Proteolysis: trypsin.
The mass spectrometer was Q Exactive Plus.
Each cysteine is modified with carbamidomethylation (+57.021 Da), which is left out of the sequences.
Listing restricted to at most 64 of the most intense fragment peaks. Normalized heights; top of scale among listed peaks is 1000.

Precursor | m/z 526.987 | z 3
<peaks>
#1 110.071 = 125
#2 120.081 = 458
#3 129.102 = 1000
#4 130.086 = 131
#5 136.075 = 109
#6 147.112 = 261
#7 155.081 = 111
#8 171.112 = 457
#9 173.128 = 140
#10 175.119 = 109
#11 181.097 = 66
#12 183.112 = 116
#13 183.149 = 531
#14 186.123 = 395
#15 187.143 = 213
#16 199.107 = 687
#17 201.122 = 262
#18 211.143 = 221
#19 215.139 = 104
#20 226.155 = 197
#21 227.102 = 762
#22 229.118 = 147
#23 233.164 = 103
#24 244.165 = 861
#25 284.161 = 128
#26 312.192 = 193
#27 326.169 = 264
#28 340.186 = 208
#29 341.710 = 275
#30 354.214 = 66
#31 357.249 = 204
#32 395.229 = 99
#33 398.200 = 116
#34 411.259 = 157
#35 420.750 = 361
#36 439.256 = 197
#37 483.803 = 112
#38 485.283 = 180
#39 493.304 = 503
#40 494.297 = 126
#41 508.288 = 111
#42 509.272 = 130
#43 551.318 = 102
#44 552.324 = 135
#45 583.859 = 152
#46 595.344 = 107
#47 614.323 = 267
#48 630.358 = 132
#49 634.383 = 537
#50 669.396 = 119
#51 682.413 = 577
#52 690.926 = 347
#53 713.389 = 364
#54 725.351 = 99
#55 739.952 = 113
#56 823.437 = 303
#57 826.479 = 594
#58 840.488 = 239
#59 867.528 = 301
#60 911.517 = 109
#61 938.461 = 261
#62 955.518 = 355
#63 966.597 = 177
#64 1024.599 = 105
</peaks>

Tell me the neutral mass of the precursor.
Take the m/z, subtract 1.00728, multiply what remains by 3, and you get 1577.939 Da.

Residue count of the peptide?
Length: 15 residues.

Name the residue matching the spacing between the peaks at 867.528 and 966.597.
A gap of 99.069 fits valine (V), residue mass 99.068.

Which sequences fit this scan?
TPITTVVGKPIDIPK
Confidence: near certain, 99%
Also possible: none close

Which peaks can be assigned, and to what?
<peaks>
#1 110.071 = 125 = unassigned
#2 120.081 = 458 = unassigned
#3 129.102 = 1000 = y1-H2O
#4 130.086 = 131 = y1-NH3
#5 136.075 = 109 = unassigned
#6 147.112 = 261 = y1
#7 155.081 = 111 = unassigned
#8 171.112 = 457 = a2
#9 173.128 = 140 = unassigned
#10 175.119 = 109 = unassigned
#11 181.097 = 66 = b2-H2O
#12 183.112 = 116 = unassigned
#13 183.149 = 531 = unassigned
#14 186.123 = 395 = unassigned
#15 187.143 = 213 = unassigned
#16 199.107 = 687 = b2
#17 201.122 = 262 = unassigned
#18 211.143 = 221 = unassigned
#19 215.139 = 104 = unassigned
#20 226.155 = 197 = y2-H2O
#21 227.102 = 762 = unassigned
#22 229.118 = 147 = unassigned
#23 233.164 = 103 = unassigned
#24 244.165 = 861 = y2
#25 284.161 = 128 = unassigned
#26 312.192 = 193 = b3
#27 326.169 = 264 = internal PID
#28 340.186 = 208 = unassigned
#29 341.710 = 275 = y6²⁺
#30 354.214 = 66 = unassigned
#31 357.249 = 204 = y3
#32 395.229 = 99 = b4-H2O
#33 398.200 = 116 = unassigned
#34 411.259 = 157 = unassigned
#35 420.750 = 361 = unassigned
#36 439.256 = 197 = internal PIDI
#37 483.803 = 112 = y9²⁺
#38 485.283 = 180 = unassigned
#39 493.304 = 503 = y14³⁺
#40 494.297 = 126 = unassigned
#41 508.288 = 111 = unassigned
#42 509.272 = 130 = unassigned
#43 551.318 = 102 = unassigned
#44 552.324 = 135 = unassigned
#45 583.859 = 152 = y11²⁺
#46 595.344 = 107 = b6-H2O
#47 614.323 = 267 = unassigned
#48 630.358 = 132 = unassigned
#49 634.383 = 537 = y12²⁺
#50 669.396 = 119 = unassigned
#51 682.413 = 577 = y6
#52 690.926 = 347 = y13²⁺
#53 713.389 = 364 = unassigned
#54 725.351 = 99 = unassigned
#55 739.952 = 113 = unassigned
#56 823.437 = 303 = unassigned
#57 826.479 = 594 = unassigned
#58 840.488 = 239 = unassigned
#59 867.528 = 301 = y8
#60 911.517 = 109 = unassigned
#61 938.461 = 261 = unassigned
#62 955.518 = 355 = unassigned
#63 966.597 = 177 = y9
#64 1024.599 = 105 = unassigned
</peaks>